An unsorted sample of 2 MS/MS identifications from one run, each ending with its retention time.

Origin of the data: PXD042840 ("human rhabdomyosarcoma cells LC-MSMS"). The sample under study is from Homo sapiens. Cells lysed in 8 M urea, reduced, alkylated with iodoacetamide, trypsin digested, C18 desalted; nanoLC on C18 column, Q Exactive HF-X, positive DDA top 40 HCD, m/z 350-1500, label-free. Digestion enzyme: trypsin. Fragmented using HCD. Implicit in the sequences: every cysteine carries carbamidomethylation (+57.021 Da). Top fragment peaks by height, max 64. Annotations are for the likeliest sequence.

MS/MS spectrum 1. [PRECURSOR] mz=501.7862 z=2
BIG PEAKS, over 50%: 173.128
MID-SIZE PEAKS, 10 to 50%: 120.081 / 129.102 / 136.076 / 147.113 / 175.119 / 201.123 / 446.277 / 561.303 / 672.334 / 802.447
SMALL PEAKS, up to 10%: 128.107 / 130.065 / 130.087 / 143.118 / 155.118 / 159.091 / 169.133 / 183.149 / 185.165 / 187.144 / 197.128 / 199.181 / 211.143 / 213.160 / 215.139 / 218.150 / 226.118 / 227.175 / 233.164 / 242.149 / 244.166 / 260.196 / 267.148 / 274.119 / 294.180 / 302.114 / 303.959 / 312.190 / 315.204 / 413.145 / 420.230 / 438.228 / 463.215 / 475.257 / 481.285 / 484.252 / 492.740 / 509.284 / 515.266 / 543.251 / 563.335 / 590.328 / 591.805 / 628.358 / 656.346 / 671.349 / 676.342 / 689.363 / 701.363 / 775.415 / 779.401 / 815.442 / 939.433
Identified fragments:
ion	m/z
a2	173.128
y6	802.447
b2	201.123
y4	561.303
y1-H2O	129.102
y1	147.113
y3	446.277
y5-NH3	672.334
y2	260.196
int LQ	242.149
y1-NH3	130.087
y5	689.363
int N(+0.98)W	302.114
imm(W)	159.091
int VL-CO	185.165
int N(+0.98)W-CO	274.119
int VL	213.160
What it could be:
* TVLQN(+0.98)WLK 99%
Recorded at 52.9 min

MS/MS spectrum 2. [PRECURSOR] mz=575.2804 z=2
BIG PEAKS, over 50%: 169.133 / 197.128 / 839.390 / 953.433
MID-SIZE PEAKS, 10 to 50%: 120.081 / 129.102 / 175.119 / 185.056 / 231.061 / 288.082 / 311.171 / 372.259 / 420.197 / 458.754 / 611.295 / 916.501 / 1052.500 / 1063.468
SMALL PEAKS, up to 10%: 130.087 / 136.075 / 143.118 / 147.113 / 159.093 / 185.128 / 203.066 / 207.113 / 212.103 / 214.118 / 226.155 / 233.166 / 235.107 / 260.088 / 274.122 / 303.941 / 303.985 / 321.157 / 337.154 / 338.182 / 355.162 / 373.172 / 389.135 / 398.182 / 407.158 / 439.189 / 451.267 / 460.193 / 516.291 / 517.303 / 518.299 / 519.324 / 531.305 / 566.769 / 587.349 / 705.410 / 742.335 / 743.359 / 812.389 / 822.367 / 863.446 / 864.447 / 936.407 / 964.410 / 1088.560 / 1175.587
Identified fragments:
ion	m/z
a2	169.133
y6	839.390
y7	953.433
b2	197.128
b3	311.171
y8	1052.500
y6 2+	420.197
y1	175.119
y4	611.295
y5	742.335
y7-NH3	936.407
int NP	212.103
y2	338.182
imm(Y)	136.075
int VN	214.118
y6-NH3	822.367
int CI	274.122
parent-NH3 2+	566.769
y3	451.267
y2-NH3	321.157
What it could be:
* PVNPMCIYR 99%
Recorded at 57.0 min